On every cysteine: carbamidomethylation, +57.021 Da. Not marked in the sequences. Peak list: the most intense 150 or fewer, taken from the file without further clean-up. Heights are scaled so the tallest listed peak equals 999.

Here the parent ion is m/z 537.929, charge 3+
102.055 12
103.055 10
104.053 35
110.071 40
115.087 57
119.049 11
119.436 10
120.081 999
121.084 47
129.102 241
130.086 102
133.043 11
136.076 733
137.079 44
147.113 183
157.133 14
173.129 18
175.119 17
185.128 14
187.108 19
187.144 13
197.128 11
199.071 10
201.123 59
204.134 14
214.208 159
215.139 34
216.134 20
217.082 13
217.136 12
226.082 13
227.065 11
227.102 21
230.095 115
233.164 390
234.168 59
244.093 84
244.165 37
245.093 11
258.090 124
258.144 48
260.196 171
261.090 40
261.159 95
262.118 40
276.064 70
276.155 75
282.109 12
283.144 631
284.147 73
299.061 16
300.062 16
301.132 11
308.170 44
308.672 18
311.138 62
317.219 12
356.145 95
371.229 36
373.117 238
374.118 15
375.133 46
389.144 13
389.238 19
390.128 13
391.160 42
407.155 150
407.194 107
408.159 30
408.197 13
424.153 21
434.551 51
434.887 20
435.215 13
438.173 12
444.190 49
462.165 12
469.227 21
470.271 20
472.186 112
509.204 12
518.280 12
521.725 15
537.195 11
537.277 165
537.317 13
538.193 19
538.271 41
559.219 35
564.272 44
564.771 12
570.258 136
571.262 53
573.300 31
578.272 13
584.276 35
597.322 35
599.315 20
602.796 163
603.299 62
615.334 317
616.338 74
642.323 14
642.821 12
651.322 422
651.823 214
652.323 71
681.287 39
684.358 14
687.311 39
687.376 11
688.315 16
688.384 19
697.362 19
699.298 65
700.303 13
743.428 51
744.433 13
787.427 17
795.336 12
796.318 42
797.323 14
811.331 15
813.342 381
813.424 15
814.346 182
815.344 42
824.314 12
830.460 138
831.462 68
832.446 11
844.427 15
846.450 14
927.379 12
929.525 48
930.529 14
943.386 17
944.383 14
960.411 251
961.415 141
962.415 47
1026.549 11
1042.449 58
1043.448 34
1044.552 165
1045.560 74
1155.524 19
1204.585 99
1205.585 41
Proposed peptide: FYPCDVSKPEEIK
Reliability: 0.99
Explained intensity: 61% | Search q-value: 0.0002 | Neutral mass: 1610.765 Da | Residues whose order the peaks leave open: F1-Y2
Interpreted peaks: imm. F = 120.08 | imm. Y = 136.08 | a_2 = 283.14 | y_11++ = 651.32 | y_5 = 615.33 | y_1-H2O = 129.10 | internal PCD = 373.12 | y_11++ iso1 = 651.82 | y_1 = 147.11 | y_2 = 260.20 | y_9 = 1044.55 | y_10++ = 602.80 | y_7 = 830.46 | internal PC = 258.09 | internal PC-CO = 230.10 | internal PCDV = 472.19 | y_1-NH3 = 130.09 | y_10 = 1204.59 | internal PEE = 356.15 | y_5 iso1 = 616.34 | y_9 iso1 = 1045.56 | a_2 iso1 = 284.15 | y_11++ iso2 = 652.32 | internal CD = 276.06 | y_7 iso1 = 831.46 | y_10++ iso1 = 603.30 | b_2 = 311.14 | y_6 = 743.43 | y_11+++ = 434.55 | y_8 = 929.53 | imm. F iso1 = 121.08 | internal CDV = 375.13 | imm. Y iso1 = 137.08 | y_5++ = 308.17 | y_10 iso1 = 1205.59 | internal PCDVSK = 687.31 | y_3-H2O = 371.23 | internal PCDVS = 559.22 | y_5-H2O = 597.32 | internal PEEI = 469.23 | internal PE = 227.10 | y_11+++ iso1 = 434.89 | internal SK = 216.13 | internal VS = 187.11 | y_3 = 389.24 | y_5++ iso1 = 308.67 | internal PCDVSK iso1 = 688.32 | internal PCD iso1 = 374.12 | y_11-H2O++ = 642.32 | y_8 iso1 = 930.53 | y_6 iso1 = 744.43 | imm. E = 102.06 | y_4 = 518.28 | y_11-H2O++ iso1 = 642.82 | internal CDVS = 462.17 | imm. C(cam) = 133.04 | y_9-H2O = 1026.55

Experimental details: Sample details: organism: microbial mat metagenome (Epsilon- and Gammaproteobacteria); material: filamentous microbial biofilm; setting: shallow-water marine gas vent, about 3 m depth; extract: total protein, Laemmli buffer and urea, in-gel trypsin digest; method: label-free nanoLC-MS/MS, C18, Q Exactive HF, data-dependent acquisition. Proteins were subjected to digestion with trypsin.